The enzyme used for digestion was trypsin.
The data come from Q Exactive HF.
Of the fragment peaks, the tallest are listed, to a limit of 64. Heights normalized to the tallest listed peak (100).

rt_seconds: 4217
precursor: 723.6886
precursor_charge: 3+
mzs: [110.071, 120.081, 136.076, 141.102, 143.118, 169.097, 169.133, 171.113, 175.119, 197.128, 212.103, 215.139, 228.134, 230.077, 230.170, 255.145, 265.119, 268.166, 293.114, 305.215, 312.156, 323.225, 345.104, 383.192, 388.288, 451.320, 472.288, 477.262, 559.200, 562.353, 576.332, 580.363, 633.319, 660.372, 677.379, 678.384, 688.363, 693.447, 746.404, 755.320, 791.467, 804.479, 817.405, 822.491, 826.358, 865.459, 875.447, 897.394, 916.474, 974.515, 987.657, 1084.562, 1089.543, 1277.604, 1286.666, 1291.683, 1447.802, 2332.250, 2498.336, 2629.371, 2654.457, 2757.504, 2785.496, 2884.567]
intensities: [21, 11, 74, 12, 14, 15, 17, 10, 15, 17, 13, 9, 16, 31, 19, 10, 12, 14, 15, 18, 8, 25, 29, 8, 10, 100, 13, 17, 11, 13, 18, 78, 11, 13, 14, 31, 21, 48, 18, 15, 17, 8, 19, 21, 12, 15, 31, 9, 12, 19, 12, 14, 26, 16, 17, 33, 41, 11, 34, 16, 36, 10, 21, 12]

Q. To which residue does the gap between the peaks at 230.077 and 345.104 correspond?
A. A gap of 115.027 fits aspartate (D), residue mass 115.027.

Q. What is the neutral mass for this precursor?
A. 2168.044 Da = 3 × (m/z − 1.00728).

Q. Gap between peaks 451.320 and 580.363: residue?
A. A residue mass of 129.043, that of glutamate (E), matches the observed gap of 129.043.

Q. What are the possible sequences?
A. NDDVDPVAASAEYELEK(+304.21) (firm, 99%)

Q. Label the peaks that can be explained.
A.
136.08: imm(Y)
230.08: b_2
268.17: int. PVA
305.22: intact tag
312.16: int. VDP
345.10: b_3
383.19: int. DPVA
451.32: y_1
559.20: b_5
562.35: y_2-18
580.36: y_2
693.45: y_3
755.32: b_7
804.48: y_4-18
822.49: y_4
826.36: b_8
897.39: b_9